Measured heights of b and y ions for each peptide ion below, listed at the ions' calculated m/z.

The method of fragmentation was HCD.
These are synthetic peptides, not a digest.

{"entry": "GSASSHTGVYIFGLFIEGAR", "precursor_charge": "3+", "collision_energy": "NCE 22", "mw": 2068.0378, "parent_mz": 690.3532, "peakList": [[175.1190, 1510, "y1"], [303.1775, 3203, "y3"], [346.6899, 1128, "y6^2"], [432.2201, 3261, "y4"], [474.2145, 1328, "b10^2"], [505.2769, 2964, "y9^2"], [530.7565, 4826, "b11^2"], [545.3042, 6313, "y5"], [604.2908, 4687, "b12^2"], [632.8015, 6957, "b13^2"], [689.3435, 6537, "b14^2"], [692.3726, 9999, "y6"], [762.8777, 3813, "b15^2"], [805.4567, 3681, "y7"], [819.4197, 1267, "b16^2"], [862.4781, 9755, "y8"], [883.9410, 1689, "b17^2"], [883.9648, 1689, "y16^2"], [947.4218, 1684, "b10"], [1009.5466, 5961, "y9"], [1060.5059, 4296, "b11"], [1264.5957, 2719, "b13"]]}

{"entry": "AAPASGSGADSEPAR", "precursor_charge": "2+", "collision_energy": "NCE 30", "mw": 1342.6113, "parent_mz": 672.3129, "peakList": [[143.0815, 224, "b2"], [175.1190, 218, "y1"], [240.1343, 516, "b3"], [311.1714, 163, "b4"], [343.2088, 527, "y3"], [398.2034, 145, "b5"], [552.7495, 194, "y12^2"], [559.2834, 626, "y5"], [601.2758, 9999, "y13^2"], [636.7944, 324, "y14^2"], [670.3155, 173, "b9"], [674.3104, 391, "y6"], [745.3475, 225, "y7"], [802.3690, 865, "y8"], [889.4010, 576, "y9"], [946.4225, 1304, "y10"], [1033.4545, 2070, "y11"], [1104.4916, 636, "y12"], [1201.5443, 323, "y13"]]}

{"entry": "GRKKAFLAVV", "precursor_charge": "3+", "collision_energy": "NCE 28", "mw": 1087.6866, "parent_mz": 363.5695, "peakList": [[118.0863, 5341, "y1"], [214.1299, 184, "b2"], [217.1547, 425, "y2"], [271.1821, 89, "b5^2"], [342.2248, 212, "b3"], [344.7163, 518, "b6^2"], [401.2583, 1921, "b7^2"], [436.7769, 9999, "b8^2"], [470.3198, 152, "b4"], [486.3111, 3357, "b9^2"], [541.3569, 443, "b5"], [688.4253, 1125, "b6"], [801.5094, 1857, "b7"], [872.5465, 881, "b8"]]}